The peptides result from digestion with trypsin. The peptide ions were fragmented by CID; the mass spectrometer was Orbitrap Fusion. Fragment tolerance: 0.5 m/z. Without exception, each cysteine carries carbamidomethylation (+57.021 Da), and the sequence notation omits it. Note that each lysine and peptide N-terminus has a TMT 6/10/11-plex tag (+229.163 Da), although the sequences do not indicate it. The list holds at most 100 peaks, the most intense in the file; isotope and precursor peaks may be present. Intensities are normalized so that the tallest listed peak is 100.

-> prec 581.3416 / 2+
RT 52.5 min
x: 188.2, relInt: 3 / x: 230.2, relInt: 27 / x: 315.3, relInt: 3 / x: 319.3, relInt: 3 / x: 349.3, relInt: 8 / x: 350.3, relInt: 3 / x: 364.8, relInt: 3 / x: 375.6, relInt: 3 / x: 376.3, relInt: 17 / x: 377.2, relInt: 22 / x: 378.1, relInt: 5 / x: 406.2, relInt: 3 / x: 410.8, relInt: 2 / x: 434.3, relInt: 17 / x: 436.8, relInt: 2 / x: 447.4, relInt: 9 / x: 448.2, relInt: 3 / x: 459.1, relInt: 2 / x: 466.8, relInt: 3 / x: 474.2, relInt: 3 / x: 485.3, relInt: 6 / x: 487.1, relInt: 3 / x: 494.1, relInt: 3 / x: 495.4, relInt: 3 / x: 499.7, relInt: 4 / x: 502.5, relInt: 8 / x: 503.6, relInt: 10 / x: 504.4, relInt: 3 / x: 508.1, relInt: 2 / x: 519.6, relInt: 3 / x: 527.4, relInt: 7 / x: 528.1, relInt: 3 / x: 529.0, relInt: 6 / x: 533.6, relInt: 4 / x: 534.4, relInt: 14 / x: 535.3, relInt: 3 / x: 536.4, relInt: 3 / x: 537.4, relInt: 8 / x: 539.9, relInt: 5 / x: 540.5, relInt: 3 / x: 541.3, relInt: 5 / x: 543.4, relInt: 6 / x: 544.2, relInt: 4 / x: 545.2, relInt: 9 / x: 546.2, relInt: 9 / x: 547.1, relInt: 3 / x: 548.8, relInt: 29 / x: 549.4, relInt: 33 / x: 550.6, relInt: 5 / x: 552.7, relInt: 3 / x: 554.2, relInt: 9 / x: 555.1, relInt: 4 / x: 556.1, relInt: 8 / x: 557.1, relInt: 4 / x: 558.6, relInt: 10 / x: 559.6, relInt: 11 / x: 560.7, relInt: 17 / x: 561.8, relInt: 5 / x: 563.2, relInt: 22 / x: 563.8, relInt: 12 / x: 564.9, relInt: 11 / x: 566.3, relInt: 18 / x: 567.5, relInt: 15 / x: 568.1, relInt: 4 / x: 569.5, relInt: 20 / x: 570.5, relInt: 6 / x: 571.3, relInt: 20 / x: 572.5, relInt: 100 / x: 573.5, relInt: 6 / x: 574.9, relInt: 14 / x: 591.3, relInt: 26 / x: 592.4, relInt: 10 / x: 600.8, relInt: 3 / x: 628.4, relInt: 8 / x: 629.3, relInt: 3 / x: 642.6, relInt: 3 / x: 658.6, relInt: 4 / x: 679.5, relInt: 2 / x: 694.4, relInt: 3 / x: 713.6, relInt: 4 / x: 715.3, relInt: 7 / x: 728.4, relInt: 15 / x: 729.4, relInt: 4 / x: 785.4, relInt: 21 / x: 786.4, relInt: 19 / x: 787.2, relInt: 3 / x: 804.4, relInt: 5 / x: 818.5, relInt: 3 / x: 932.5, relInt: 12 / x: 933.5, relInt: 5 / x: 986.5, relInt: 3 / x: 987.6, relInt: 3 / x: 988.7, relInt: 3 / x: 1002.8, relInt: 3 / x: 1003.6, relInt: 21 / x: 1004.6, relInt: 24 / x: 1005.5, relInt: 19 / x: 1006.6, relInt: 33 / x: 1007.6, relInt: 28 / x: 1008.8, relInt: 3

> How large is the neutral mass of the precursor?
First m/z − 1.00728, then × 2: 1160.669 Da.

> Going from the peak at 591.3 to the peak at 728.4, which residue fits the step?
That is a gap of 137.1, so it matches histidine (H) (residue mass 137.1).

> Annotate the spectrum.
376.3	y1
447.4	y2
534.4	y3
591.3	y4
728.4	y5
785.4	y6
377.2	b1
434.3	b2
571.3	b3
628.4	b4
715.3	b5
349.3	a1
406.2	a2
543.4	a3
572.5	parent-H2O²⁺
378.1	b1 13C
535.3	y3 13C
592.4	y4 13C
629.3	b4 13C
729.4	y5 13C

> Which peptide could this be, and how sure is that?
FGHGSAK - near certain

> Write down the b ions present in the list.
b1, b2, b3, b4 and b5.

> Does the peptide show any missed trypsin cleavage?
No site was missed.

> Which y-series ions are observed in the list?
y1, y2, y3, y4, y5 and y6.

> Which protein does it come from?
ATP-binding cassette sub-family F member 2 (ABCF2, Q9UG63), residues 345 to 351.